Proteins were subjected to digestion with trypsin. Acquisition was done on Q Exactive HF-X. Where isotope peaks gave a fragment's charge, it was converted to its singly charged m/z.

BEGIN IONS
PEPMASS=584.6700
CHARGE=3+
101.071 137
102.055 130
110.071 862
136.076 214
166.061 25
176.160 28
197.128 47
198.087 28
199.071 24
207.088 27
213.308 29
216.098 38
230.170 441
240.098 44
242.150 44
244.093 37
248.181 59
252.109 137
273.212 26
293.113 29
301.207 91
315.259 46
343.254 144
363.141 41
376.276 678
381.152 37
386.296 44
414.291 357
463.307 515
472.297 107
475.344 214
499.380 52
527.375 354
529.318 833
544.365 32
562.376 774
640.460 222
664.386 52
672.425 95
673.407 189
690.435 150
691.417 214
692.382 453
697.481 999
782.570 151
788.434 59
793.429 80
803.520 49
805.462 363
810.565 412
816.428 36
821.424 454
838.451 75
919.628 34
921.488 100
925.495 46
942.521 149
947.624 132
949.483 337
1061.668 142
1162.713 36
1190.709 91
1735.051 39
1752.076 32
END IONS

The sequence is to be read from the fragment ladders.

Precursor record: m/z 584.6700 | charge 3+ | neutral mass 1750.988 Da.

y ions read from the C-terminal end; the starting point is water plus a proton (19.018):
y1 376.276: +357.258 = K(+229.16)
y2 475.344: +99.068 = V
y3 562.376: +87.032 = S
y4 690.435: +128.059 = Q
y5 803.520: +113.085 = L/I
Delta mass, final y ion to intact peptide (MH+): 948.48 = a gap of unknown composition

For the b series, read from the N-terminus and start from a proton (1.007):
b1 301.207: +300.200 = A with the terminal +229.16
b2 414.291: +113.084 = L/I
b3 529.318: +115.027 = D
b4 692.382: +163.064 = Y
b5 821.424: +129.042 = E
b6 949.483: +128.059 = Q

The matching sequence is [TMT6plex]-ALDYEQLQSVK[TMT6plex], which has a calculated mass of 1750.987 Da. The ladders do not distinguish L from I.

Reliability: 99%
Ions assigned: 101.07: imm. Q, 102.06: imm. E, 136.08: imm. Y, 198.09: internal QS-H2O, 216.10: internal QS, 230.17: whole tag, 242.15: internal QL, 273.21: a1, 293.11: internal YE, 301.21: b1, 376.28: y1, 386.30: a2, 414.29: b2, 475.34: y2, 529.32: b3, 544.37: y3-H2O, 562.38: y3, 664.39: a4, 672.43: y4-H2O, 673.41: y4-NH3, 690.44: y4, 692.38: b4, 793.43: a5, 803.52: y5, 821.42: b5, 921.49: a6, 949.48: b6